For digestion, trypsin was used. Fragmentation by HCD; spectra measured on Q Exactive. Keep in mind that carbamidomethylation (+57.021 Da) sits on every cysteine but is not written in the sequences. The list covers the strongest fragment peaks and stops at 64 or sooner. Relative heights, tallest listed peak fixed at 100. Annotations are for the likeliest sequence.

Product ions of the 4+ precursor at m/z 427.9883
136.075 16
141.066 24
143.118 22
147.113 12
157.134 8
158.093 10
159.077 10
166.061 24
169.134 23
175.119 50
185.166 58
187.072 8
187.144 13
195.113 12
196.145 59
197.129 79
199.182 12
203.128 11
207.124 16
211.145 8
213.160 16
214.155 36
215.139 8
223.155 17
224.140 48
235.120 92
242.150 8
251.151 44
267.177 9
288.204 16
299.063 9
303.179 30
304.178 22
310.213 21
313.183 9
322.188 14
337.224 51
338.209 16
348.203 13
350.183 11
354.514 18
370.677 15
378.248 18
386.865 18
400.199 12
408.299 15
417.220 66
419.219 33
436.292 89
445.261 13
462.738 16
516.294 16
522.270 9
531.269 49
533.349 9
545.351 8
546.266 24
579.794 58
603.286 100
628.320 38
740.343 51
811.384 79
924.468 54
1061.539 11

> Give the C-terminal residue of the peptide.
Arginine, written R.

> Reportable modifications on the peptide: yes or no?
Modifications to report: none.

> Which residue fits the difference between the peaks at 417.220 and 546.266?
Observed difference: 129.046. Matching residue: glutamate (E). Residue mass: 129.043.

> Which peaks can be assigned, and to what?
158.093 [y1-NH3], 159.077 [internal GE-CO], 169.134 [internal VP-CO], 175.119 [y1], 185.166 [internal IV-CO], 187.072 [internal GE], 195.113 [internal PP], 197.129 [internal VP], 207.124 [internal PH-CO], 213.160 [internal IV], 214.155 [a2], 223.155 [internal HL-CO], 224.140 [b2-H2O], 235.120 [internal PH], 242.150 [b2], 251.151 [internal HL], 303.179 [y3], 310.213 [internal IVP], 322.188 [internal HLA], 337.224 [b3-H2O], 338.209 [b3-NH3], 348.203 [internal PHL], 354.514 [y10^3+], 370.677 [y7^2+], 386.865 [y11^3+], 400.199 [y4-NH3], 417.220 [y4], 419.219 [y12^3+], 436.292 [b4-H2O], 445.261 [internal PPHL], 462.738 [y9^2+], 516.294 [internal PPHLA], 531.269 [y10^2+], 533.349 [b5-H2O], 546.266 [y5], 579.794 [y11^2+], 603.286 [y6], 628.320 [y12^2+], 740.343 [y7], 811.384 [y8], 924.468 [y9]

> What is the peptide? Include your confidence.
- QLIVPPHLAHGENGAR - confident

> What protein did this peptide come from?
Peptidyl-prolyl cis-trans isomerase FKBP10 (Fkbp10, Q61576), residues 452 to 467.

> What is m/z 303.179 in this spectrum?
You are looking at y3 at m/z 303.179, which corresponds to the last 3 residues (GAR), charge 1+.